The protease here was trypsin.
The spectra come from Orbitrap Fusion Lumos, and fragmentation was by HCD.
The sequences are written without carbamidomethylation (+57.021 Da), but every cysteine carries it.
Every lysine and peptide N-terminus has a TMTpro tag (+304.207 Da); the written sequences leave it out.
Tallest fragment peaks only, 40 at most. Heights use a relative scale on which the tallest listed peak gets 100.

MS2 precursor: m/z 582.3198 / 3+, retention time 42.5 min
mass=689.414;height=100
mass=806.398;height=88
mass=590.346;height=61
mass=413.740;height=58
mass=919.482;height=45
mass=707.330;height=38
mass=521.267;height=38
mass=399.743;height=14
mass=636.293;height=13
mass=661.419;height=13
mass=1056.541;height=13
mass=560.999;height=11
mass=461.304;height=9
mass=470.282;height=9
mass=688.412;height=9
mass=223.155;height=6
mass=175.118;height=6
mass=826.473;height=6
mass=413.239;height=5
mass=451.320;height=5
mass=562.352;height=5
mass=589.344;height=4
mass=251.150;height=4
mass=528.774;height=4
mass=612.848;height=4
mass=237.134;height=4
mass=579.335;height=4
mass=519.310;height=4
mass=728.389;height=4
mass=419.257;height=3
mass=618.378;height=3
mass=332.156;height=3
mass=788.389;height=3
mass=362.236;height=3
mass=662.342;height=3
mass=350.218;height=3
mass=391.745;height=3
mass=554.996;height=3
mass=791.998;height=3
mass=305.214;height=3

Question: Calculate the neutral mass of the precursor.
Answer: The m/z less the proton mass (1.00728), all multiplied by 3, is 1743.938 Da.

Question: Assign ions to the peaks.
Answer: 689.414 (b4); 806.398 (y8); 590.346 (b3); 413.740 (b5^2+); 919.482 (y9); 707.330 (y7); 521.267 (y5); 636.293 (y6); 661.419 (a4); 1056.541 (y10); 461.304 (b2); 470.282 (b6^2+); 223.155 (internal-HI-28); 175.118 (y1); 826.473 (b5); 562.352 (a3); 251.150 (internal-HI); 528.774 (y10^2+); 612.848 (b9^2+); 237.134 (internal-VH); 332.156 (y3-17); 788.389 (y8-18); 362.236 (b1); 350.218 (internal-VHI); 305.214 (cleaved tag)

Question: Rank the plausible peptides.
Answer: GVEVHIVADATSSR
Certainty: 99%

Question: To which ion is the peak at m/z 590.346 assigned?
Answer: You are looking at b3 at m/z 590.346, which corresponds to the first 3 residues (GVE), charge 1+.

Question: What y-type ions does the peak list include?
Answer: y1, y5, y6, y7, y8, y9 and y10.